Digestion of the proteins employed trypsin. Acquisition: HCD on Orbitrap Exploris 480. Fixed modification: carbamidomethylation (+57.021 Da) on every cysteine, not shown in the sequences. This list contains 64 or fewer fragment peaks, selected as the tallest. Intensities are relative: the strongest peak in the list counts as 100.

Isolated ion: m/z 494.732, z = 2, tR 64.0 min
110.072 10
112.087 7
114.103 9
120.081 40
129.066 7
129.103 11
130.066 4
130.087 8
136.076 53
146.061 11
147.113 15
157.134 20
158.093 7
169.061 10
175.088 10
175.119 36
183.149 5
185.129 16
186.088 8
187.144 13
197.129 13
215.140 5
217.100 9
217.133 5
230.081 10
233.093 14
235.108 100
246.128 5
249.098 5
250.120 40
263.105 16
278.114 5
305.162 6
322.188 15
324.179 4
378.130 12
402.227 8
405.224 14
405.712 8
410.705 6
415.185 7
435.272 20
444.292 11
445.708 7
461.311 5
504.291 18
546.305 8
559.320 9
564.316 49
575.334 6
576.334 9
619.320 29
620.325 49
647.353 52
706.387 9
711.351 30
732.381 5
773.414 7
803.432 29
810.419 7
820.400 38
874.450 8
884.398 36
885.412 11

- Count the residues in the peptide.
  It has 7 residues.

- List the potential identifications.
  NYM(ox)ELFR
Confidence: 99%
Also possible: none

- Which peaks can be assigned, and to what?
  112.087 immonium R-NH3, 120.081 immonium F, 136.076 immonium Y, 158.093 y1-NH3, 175.119 y1, 250.120 a2, 278.114 b2, 305.162 y2-NH3, 322.188 y2, 435.272 y3, 546.305 y4-H2O, 564.316 y4, 647.353 y5-CH4SO, 711.351 y5, 810.419 y6-CH4SO

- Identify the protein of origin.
  Transferrin-like domain-containing protein (A0A8R2AJ17), residues 719 to 725.

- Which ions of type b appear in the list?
  b2.

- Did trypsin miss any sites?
  None present.